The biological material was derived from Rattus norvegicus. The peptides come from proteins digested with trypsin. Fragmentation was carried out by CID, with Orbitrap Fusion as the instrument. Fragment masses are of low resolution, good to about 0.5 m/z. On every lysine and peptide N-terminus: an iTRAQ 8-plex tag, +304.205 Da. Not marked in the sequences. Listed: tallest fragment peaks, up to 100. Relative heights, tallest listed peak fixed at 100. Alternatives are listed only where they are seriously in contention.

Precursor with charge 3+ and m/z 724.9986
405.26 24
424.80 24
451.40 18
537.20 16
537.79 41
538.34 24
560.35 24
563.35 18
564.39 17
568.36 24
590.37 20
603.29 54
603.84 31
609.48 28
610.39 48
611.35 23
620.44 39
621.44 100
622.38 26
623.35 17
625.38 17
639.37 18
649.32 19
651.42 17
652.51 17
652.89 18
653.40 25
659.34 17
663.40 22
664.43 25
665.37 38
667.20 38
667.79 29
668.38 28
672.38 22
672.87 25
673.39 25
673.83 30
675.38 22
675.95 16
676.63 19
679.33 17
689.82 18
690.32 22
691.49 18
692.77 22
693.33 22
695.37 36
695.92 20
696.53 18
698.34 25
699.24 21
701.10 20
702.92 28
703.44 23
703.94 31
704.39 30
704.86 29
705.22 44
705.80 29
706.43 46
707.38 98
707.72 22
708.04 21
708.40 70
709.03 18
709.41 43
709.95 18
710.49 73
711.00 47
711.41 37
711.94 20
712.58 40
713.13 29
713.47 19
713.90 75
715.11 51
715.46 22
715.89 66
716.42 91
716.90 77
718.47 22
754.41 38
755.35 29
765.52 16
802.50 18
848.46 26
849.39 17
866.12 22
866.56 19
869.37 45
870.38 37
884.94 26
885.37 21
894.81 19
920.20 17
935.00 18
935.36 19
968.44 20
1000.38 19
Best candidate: REEEPEMVDSFDTER
Assignment confidence: 0.90
PTMs: only the fixed ones | Molecular formula: C83[13C]7H141N24[15N]O35S | Monoisotopic mass: 2171.9948 Da | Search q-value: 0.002 | Protein match: Mitochondrial ribosomal protein L55 (Predicted), isoform CRA_a (Mrpl55, A6HEY4) | Organism: Rattus norvegicus | Observed mass: 2171.974 Da
Assigned peaks: 405.26 -> y3, 537.79 -> b6^2, 590.37 -> b2, 603.29 -> b7^2, 652.89 -> b8^2, 663.40 -> y11^2, 667.20 -> y5, 710.49 -> b9^2, 754.41 -> y6, 848.46 -> b4, 849.39 -> b4 13C, 869.37 -> y7, 884.94 -> b12^2, 968.44 -> y8